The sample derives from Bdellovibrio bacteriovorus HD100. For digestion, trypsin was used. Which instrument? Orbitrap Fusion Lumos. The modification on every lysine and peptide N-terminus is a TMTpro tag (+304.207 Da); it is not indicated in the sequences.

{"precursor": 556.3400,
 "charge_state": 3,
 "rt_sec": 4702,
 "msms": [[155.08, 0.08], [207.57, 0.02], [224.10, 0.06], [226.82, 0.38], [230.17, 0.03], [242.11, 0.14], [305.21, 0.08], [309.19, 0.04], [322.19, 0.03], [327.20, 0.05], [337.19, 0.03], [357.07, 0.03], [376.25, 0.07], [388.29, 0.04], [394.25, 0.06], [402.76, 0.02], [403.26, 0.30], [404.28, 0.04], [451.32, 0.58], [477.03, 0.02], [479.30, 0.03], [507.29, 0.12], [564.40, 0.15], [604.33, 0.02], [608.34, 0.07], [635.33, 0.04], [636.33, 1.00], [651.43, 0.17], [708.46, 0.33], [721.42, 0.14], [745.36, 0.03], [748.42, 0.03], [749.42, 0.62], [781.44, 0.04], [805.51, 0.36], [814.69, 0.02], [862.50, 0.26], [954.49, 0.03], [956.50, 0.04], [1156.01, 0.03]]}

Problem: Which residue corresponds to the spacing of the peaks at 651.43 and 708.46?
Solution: Gap of 57.03 observed, consistent with residue mass 57.02 for glycine (G).

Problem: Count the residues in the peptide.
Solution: 10 residues in total.

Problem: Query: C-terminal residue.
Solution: K (lysine).

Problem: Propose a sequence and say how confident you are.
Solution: AMEILPGSLK [0.99]

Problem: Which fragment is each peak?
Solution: 155.08 [internal PG], 224.10 [internal PGS-H2O], 242.11 [internal PGS], 305.21 [intact tag], 376.25 [b1], 394.25 [y5-H2O²⁺], 403.26 [y5²⁺], 451.32 [y1], 479.30 [a2], 507.29 [b2], 564.40 [y2], 608.34 [a3], 636.33 [b3], 651.43 [y3], 708.46 [y4], 721.42 [a4], 749.42 [b4], 805.51 [y5], 862.50 [b5]

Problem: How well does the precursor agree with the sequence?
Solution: Compared with the calculated m/z (556.3401), the error amounts to -0.2 ppm.

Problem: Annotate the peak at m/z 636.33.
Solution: The peak at m/z 636.33 belongs to b3, i.e. the first 3 residues (AME), charge 1+.